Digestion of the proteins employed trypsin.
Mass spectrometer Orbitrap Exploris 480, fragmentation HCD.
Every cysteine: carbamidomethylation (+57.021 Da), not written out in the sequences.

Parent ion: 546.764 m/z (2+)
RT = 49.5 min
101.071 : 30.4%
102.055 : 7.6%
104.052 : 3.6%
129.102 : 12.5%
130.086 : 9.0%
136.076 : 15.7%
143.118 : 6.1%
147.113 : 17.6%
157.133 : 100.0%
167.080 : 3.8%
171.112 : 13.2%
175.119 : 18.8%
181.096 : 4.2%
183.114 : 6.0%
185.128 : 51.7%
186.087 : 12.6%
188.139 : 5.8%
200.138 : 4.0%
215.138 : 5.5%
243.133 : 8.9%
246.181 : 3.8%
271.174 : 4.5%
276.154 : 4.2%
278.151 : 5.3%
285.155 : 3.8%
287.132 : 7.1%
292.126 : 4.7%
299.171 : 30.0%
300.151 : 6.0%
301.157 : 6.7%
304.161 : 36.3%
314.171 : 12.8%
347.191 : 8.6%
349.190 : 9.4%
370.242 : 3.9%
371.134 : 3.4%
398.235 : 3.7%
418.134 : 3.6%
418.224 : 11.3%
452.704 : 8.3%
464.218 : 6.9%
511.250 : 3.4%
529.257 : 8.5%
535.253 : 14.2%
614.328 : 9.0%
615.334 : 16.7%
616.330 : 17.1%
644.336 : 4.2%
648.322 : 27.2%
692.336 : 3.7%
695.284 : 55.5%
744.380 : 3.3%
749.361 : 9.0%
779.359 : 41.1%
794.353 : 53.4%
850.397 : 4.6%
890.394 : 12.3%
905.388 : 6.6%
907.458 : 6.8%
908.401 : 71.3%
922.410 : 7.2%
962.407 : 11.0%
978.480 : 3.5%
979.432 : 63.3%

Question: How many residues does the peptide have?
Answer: 10 residues long.

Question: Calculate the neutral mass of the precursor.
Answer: 1091.513 Da, which is the difference m/z − 1.00728 multiplied by 2.

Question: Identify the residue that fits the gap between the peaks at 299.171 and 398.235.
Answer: They sit 99.064 apart, and that matches valine (V) (residue mass 99.068).

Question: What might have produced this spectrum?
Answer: {"IGQVCADAMK": "very high"}

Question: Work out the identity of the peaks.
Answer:
979.432 y9
695.284 y6
794.353 y7
101.071 imm Q
299.171 b3
147.113 y1
535.253 y5
171.112 b2
129.102 y1-H2O
962.407 y9-NH3
349.190 y3
130.086 y1-NH3
452.704 y8-H2O++
922.410 y8
464.218 y4
905.388 y8-NH3
143.118 a2
278.151 y2
271.174 a3
370.242 a4
285.155 internal GQV
398.235 b4
104.052 imm M

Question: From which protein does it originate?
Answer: Biotin carboxylase (accC1, Q1MHI3, Rhizobium johnstonii), residues 257 to 266; number of other genes with the same peptide: 5.

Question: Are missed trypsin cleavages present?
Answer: Zero.

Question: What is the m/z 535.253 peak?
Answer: The signal at m/z 535.253 is annotated y5: the last 5 residues (ADAMK), charge 1+.

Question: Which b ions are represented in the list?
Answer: b2, b3 and b4.